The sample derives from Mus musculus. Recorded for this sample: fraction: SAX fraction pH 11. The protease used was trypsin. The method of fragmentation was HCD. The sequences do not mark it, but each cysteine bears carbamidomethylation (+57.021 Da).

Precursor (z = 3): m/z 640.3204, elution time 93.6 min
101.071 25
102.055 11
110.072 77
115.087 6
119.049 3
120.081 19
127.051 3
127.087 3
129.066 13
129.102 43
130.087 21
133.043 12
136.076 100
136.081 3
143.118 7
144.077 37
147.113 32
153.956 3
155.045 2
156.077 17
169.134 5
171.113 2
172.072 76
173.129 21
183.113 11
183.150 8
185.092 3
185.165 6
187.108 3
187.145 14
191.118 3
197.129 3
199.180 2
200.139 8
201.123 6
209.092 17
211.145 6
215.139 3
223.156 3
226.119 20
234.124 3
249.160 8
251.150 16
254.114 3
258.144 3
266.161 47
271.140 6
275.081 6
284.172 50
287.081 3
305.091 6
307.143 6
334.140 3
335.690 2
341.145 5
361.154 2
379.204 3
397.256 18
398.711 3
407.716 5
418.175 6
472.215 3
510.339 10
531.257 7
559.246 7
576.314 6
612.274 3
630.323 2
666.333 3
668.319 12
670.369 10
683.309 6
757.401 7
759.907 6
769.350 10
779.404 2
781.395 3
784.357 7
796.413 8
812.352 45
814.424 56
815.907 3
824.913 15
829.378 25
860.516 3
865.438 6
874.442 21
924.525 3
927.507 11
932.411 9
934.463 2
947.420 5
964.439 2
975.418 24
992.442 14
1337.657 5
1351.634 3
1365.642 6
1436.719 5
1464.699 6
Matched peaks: {"101.071": "immonium Q", "102.055": "immonium E", "110.072": "immonium H", "129.102": "y1-H2O", "130.087": "y1-NH3", "133.043": "immonium C(cam)", "136.076": "immonium Y", "143.118": "LG-CO internal", "144.077": "a1", "147.113": "y1", "171.113": "LG internal", "172.072": "b1", "187.108": "VS internal", "223.156": "LH-CO internal", "251.150": "LH internal", "254.114": "b2-NH3", "258.144": "LGS internal", "266.161": "y2-H2O", "271.140": "b2", "284.172": "y2", "287.081": "GSC-H2O internal", "305.091": "GSC internal", "335.690": "y5++", "341.145": "b3-NH3", "361.154": "SCL internal", "379.204": "y6++", "397.256": "y3", "398.711": "y7-H2O++", "407.716": "y7++", "418.175": "LGSC internal", "472.215": "DRAE internal", "510.339": "y4", "612.274": "b5-NH3", "670.369": "y5", "683.309": "b6-NH3", "757.401": "y6", "781.395": "y13++", "796.413": "y7-H2O", "812.352": "b7-NH3", "814.424": "y7", "815.907": "y14-H2O++", "824.913": "y14++", "829.378": "b7", "865.438": "y15-H2O++", "874.442": "y15++", "927.507": "y8", "975.418": "b8-NH3", "992.442": "b8"}
Call: [+43.0058]-QVSDRAEYLGSCLLHK
Match probability: 0.70
Observed mass: 1917.939 Da